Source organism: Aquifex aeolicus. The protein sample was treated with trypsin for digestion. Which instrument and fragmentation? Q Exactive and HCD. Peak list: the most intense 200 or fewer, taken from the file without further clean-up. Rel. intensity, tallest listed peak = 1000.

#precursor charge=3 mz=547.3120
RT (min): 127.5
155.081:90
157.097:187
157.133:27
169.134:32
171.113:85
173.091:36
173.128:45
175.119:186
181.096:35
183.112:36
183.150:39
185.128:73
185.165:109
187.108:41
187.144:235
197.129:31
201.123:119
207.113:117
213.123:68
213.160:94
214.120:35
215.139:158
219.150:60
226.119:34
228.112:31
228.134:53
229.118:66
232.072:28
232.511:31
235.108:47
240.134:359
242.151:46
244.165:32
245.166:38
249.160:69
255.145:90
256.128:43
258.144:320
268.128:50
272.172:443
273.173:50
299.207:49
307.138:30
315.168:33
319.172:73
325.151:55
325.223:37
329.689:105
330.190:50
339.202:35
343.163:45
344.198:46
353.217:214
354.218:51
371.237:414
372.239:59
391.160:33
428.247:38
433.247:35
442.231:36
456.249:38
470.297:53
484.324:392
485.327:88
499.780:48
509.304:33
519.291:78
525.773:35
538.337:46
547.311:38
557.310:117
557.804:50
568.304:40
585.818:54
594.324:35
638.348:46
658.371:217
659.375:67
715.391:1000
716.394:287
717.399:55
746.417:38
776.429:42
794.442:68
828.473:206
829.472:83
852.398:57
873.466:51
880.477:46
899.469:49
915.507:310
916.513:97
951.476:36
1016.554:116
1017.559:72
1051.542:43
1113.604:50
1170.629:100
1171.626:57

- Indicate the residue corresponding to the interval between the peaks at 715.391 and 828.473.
  The gap is 113.082, which matches leucine or isoleucine (L/I), residue mass 113.084.

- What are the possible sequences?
  GVTIVGPTSLGC[Propionamide]IVPR - strong

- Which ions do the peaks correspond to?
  {"155.081": "internal GP", "157.097": "b2", "169.134": "internal VP-CO", "171.113": "internal LG", "173.128": "internal VT-CO", "175.119": "y1", "183.112": "internal VT-H2O", "185.165": "internal IV-CO", "187.144": "internal TI-CO", "197.129": "internal VP", "201.123": "internal VT", "213.160": "internal IV", "215.139": "internal TI", "232.072": "internal GC[Propionamide]", "240.134": "b3-H2O", "255.145": "y2-NH3", "256.128": "internal GPT", "258.144": "b3", "272.172": "y2", "273.173": "y2 isotope", "329.689": "y5++", "330.190": "y5++ isotope", "343.163": "internal GPTS", "353.217": "b4-H2O", "354.218": "b4-H2O isotope", "371.237": "y3", "372.239": "y3 isotope", "470.297": "b5", "484.324": "y4", "485.327": "y4 isotope", "499.780": "y9-H2O++", "509.304": "b6-H2O", "547.311": "parent+++", "557.310": "y10++", "585.818": "y11++", "658.371": "y5", "659.375": "y5 isotope", "715.391": "y6", "716.394": "y6 isotope", "717.399": "y6 2nd isotope", "794.442": "b9-H2O", "828.473": "y7", "829.472": "y7 isotope", "915.507": "y8", "916.513": "y8 isotope", "1016.554": "y9", "1017.559": "y9 isotope", "1113.604": "y10", "1170.629": "y11", "1171.626": "y11 isotope"}

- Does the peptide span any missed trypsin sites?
  Zero.